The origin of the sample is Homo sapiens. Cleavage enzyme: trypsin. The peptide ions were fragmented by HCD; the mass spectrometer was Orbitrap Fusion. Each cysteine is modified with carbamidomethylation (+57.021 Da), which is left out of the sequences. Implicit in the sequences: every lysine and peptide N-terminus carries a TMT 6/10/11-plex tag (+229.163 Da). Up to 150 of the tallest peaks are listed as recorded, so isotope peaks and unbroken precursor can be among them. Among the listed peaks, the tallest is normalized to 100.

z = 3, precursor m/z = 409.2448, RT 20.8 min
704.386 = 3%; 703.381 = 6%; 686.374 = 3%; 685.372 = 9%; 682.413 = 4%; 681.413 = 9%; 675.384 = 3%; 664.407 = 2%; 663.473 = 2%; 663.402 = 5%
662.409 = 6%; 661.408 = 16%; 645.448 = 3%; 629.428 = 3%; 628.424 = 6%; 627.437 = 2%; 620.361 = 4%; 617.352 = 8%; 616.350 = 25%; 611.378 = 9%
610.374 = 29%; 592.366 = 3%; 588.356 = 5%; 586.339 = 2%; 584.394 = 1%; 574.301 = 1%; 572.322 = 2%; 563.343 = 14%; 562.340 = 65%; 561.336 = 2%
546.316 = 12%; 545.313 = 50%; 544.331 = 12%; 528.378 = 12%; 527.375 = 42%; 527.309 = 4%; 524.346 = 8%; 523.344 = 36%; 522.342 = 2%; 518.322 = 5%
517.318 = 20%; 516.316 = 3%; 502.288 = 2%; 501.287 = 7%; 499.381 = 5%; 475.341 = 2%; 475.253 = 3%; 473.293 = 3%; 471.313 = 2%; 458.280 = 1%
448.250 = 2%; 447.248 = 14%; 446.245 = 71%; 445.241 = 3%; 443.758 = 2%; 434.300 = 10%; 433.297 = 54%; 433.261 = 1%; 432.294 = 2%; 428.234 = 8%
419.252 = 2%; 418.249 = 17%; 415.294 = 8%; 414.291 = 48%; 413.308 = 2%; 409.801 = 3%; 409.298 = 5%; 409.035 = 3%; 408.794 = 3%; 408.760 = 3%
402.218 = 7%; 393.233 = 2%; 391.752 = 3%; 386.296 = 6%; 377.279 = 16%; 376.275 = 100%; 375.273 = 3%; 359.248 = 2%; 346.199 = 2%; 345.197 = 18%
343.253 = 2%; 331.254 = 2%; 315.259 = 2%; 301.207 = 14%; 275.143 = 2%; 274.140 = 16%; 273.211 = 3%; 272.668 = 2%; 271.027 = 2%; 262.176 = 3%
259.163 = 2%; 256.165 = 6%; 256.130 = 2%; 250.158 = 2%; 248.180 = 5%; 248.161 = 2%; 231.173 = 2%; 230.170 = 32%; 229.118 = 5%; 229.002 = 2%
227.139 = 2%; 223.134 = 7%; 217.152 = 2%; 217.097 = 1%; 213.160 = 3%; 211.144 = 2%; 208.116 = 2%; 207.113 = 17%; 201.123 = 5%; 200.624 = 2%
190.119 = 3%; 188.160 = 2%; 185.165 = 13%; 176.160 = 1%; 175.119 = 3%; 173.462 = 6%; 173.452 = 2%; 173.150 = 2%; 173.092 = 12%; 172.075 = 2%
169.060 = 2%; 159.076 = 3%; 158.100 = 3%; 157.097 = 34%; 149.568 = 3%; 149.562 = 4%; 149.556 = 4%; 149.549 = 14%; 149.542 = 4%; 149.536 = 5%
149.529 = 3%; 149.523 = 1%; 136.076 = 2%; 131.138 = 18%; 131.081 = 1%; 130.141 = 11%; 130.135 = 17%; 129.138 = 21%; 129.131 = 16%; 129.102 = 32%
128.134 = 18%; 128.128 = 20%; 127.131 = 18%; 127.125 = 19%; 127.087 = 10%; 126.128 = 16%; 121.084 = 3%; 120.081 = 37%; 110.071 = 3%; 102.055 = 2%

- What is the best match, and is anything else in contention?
  DTVASFK
Confidence: almost certain, 99%
Not ruled out: none found

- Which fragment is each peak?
  376.28 (y1) | 523.34 (y2) | 262.18 (y2^2) | 610.37 (y3) | 681.41 (y4) | 345.20 (b1) | 446.25 (b2) | 545.31 (b3) | 616.35 (b4) | 703.38 (b5) | 359.25 (y1-NH3) | 592.37 (y3-H2O) | 663.40 (y4-H2O) | 428.23 (b2-H2O) | 685.37 (b5-H2O) | 418.25 (a2) | 517.32 (a3) | 588.36 (a4) | 675.38 (a5) | 131.08 (AS-CO internal) | 159.08 (AS internal) | 201.12 (TV internal) | 120.08 (imm. F) | 230.17 (cleaved tag) | 126.13 (reporter ion) | 127.13 (reporter ion) | 127.13 (reporter ion) | 128.13 (reporter ion) | 128.13 (reporter ion) | 129.13 (reporter ion) | 129.14 (reporter ion) | 130.14 (reporter ion) | 130.14 (reporter ion) | 131.14 (reporter ion) | 121.08 (imm. F M+1) | 231.17 (cleaved tag M+1) | 346.20 (b1 M+1) | 377.28 (y1 M+1) | 419.25 (a2 M+1) | 447.25 (b2 M+1) | 448.25 (b2 M+2) | 518.32 (a3 M+1) | 524.35 (y2 M+1) | 546.32 (b3 M+1) | 611.38 (y3 M+1) | 617.35 (b4 M+1) | 664.41 (y4-H2O M+1) | 682.41 (y4 M+1) | 686.37 (b5-H2O M+1) | 704.39 (b5 M+1)